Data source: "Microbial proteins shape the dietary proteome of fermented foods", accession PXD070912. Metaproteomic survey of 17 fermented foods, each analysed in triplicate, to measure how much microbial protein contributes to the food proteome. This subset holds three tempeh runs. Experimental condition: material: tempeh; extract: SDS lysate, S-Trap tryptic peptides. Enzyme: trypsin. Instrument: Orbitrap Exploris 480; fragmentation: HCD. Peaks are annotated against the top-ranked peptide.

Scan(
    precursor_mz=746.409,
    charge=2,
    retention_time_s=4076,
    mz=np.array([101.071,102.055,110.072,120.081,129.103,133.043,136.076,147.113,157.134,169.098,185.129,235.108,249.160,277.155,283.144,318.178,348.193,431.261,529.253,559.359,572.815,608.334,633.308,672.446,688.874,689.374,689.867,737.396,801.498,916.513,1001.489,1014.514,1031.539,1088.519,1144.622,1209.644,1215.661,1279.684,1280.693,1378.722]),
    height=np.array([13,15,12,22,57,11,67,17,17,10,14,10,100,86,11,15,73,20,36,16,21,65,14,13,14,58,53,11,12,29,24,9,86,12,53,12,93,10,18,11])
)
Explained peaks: 147.113 [y1 +K] | 318.178 [y3 +GN] | 431.261 [y4 +L] | 559.359 [y5 +K] | 672.446 [y6 +L] | 916.513 [y8 +DE] | 1031.539 [y9 +D] | 1144.622 [y10 +L] | 572.815 [y10^2] | 1215.661 [y11 +A] | 608.334 [y11^2] | 1378.722 [y12 +Y] | 689.867 [y12^2] | 277.155 [b2 +LY] | 348.193 [b3 +A] | 129.103 [y1-H2O] | 1014.514 [y9-NH3] | 249.160 [a2] | 737.396 [parent-H2O^2] | 157.134 [int AL-CO] | 185.129 [int AL] | 235.108 [int YA] | 102.055 [Imm-E] | 136.076 [Imm-Y]
Interpretation: LYALDDELKLGNK
ID confidence: 99%
Not ruled out: none close
Bonds covered: 10 of 12; Measured neutral mass: 1490.803 Da; Order not fixed by the main ion series: D6-E7, G11-N12